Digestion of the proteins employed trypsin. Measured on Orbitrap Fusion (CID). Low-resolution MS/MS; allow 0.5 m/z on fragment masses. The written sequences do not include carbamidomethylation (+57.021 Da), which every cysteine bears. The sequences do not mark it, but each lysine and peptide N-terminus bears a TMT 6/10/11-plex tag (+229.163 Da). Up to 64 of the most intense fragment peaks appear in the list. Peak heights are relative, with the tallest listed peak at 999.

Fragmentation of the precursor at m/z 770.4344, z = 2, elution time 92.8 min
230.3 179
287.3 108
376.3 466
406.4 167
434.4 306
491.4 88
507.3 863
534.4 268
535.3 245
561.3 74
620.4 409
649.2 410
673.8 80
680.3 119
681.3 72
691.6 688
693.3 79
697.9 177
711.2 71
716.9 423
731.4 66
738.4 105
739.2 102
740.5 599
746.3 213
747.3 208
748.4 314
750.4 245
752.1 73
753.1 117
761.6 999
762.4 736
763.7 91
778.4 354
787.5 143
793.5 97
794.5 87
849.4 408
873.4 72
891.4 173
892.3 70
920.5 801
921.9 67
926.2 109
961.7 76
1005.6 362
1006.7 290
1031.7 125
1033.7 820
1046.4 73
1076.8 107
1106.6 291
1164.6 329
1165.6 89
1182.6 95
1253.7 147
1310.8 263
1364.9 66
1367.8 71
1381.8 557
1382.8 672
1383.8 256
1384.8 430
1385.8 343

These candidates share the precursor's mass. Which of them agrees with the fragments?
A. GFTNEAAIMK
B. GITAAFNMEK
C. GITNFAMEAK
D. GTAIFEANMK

A, sequence GFTNEAAIMK.

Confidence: high
Peaks accounted for:
b1 287.3
y1 376.3
a2 406.4
b2 434.4
y2 or a3 507.3
b3 535.3
y3 620.4
b4 649.2
y4 691.6
a5 750.4
p-H2O^2 761.6
b5 778.4
b6 849.4
y6-H2O 873.4
y6 891.4
y6+i 892.3
b7 920.5
y7 1005.6
y7+i 1006.7
b8 1033.7
y8 1106.6
b9 1164.6
b9+i 1165.6
y9 1253.7